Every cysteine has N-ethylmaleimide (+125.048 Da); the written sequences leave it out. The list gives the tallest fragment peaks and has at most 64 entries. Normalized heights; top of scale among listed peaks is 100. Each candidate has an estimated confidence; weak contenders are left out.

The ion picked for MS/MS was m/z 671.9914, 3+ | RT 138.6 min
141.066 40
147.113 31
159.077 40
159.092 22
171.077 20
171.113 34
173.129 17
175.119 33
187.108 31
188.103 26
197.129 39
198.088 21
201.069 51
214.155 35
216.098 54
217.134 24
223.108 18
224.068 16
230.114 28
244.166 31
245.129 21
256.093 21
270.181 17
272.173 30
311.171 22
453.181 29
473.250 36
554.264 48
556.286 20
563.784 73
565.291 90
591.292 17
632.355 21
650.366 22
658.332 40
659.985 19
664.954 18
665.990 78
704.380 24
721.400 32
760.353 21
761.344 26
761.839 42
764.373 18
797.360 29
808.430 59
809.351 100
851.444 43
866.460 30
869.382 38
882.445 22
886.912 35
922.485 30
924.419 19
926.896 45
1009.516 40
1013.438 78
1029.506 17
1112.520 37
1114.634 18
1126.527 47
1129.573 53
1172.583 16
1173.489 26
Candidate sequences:
1. QLCQTWPSHSAGVAFTR, probability 0.99
Modifications: only the fixed ones; Elemental formula: C89H132N26O26S; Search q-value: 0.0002; Measured neutral mass: 2012.952 Da; Order not shown by the fragments: Q1-L2, C3-T5, P7-S8, G12-T16
Assigned peaks:
175.119 y1
650.366 y6
721.400 y7
808.430 y8
473.250 y9(2+)
1129.573 y11
565.291 y11(2+)
658.332 y12(2+)
886.912 y15(2+)
632.355 y6-18
704.380 y7-17
556.286 y11-18(2+)
764.373 y14-17(2+)
453.181 b3-17
214.155 a2
665.990 precursor-18(3+)
198.088 internal-SAG-18
216.098 internal-SAG
159.092 W immonium
Another precursor seems to contribute: VAYSAFLM[Oxidation]ATPR (2+, m/z 671.84): b2 171.113, y2 272.173, y5 591.292, y7 851.444, y8 922.485, y9 1009.516, y10 1172.583

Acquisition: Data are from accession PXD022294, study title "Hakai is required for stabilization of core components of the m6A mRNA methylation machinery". The biological source of the sample is Drosophila melanogaster. Peptides were produced with trypsin as the protease. Acquired on Q Exactive Plus with HCD.